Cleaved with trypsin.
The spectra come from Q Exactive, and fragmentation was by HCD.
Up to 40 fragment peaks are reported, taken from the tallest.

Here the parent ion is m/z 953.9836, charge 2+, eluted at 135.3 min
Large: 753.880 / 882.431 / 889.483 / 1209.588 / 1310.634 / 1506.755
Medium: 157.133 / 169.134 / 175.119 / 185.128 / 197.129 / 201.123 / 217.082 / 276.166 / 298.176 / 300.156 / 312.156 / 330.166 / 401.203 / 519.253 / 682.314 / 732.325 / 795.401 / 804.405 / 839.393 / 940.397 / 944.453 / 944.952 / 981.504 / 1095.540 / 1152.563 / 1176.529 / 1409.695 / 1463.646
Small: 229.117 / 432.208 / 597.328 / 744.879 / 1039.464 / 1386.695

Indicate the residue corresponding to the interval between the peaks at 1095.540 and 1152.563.
It works out to 57.023, which fits glycine (G) (residue mass 57.021).

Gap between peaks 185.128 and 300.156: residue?
Delta = 115.028; match: aspartate (D) (residue mass 115.027).

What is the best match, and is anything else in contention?
- ALDTPVTGGNVSLYNETR: 0.99

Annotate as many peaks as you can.
175.119 -> y1; 276.166 -> y2; 519.253 -> y4; 682.314 -> y5; 795.401 -> y6; 882.431 -> y7; 981.504 -> y8; 1095.540 -> y9; 1152.563 -> y10; 1209.588 -> y11; 1310.634 -> y12; 1409.695 -> y13; 1506.755 -> y14; 753.880 -> y14^2; 804.405 -> y15^2; 185.128 -> b2; 300.156 -> b3; 401.203 -> b4; 597.328 -> b6; 744.879 -> y14-H2O^2; 157.133 -> a2; 169.134 -> PV-CO internal; 197.129 -> PV internal; 201.123 -> VT internal; 217.082 -> DT internal; 229.117 -> LD internal; 298.176 -> TPV internal; 312.156 -> LDT-H2O internal; 330.166 -> LDT internal

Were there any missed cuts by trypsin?
None.